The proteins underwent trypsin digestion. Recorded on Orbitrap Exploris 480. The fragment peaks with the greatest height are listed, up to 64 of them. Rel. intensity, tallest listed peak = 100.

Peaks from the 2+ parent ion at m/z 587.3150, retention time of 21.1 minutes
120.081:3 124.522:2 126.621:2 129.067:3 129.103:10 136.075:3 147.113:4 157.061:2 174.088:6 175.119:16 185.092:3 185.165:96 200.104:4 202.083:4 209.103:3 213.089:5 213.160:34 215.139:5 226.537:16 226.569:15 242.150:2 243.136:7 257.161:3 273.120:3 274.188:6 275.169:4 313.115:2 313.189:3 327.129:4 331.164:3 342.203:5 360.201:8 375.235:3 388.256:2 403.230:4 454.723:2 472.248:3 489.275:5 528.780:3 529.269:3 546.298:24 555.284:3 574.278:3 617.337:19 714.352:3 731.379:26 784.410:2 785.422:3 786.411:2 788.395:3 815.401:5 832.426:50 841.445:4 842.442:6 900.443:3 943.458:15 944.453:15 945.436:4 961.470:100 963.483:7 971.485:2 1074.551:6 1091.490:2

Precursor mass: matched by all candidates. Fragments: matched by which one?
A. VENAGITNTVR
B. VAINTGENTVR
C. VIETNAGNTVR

Choose C, VIETNAGNTVR. b and y ions matched in the spectrum: 6 for A, 6 for B and 13 for C.

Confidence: 0.99
Ion assignments:
ion	m/z
internal AG	129.067
y1	175.119
a2	185.165
b2	213.160
internal IE-CO	215.139
internal IE	243.136
y2-NH3	257.161
internal GNT	273.120
y2	274.188
b3	342.203
y3	375.235
y4-NH3	472.248
y4	489.275
y10-H2O^2	528.780
y5-NH3	529.269
y5	546.298
y6	617.337
y7-NH3	714.352
y7	731.379
y8-NH3	815.401
y8	832.426
b9	900.443
y9-H2O	943.458
y9-H2O iso1	944.453
y9	961.470
y10	1074.551